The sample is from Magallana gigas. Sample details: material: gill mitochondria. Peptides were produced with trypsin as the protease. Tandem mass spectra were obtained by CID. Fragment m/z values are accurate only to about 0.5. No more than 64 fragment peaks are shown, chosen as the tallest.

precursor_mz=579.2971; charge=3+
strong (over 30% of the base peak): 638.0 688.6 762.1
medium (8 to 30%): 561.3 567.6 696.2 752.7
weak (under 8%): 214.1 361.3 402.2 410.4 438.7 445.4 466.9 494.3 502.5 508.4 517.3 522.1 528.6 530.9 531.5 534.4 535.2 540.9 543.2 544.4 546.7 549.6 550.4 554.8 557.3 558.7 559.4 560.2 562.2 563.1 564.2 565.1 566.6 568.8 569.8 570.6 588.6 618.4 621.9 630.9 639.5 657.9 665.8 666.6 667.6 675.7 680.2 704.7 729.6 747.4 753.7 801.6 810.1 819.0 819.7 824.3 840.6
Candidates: {"VNFTVDQIREIMDR": 0.99}
Mods: none
Monoisotopic mass: 1734.8723 Da
Mass error: -1.6 ppm
Bonds covered: 4 of 13
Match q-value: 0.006
Annotation:
* 214.1 = b2
* 361.3 = b3
* 561.3 = b5
* 562.2 = b5 isotope
* 638.0 = y10++
* 688.6 = y11++
* 752.7 = y12-H2O++
* 762.1 = y12++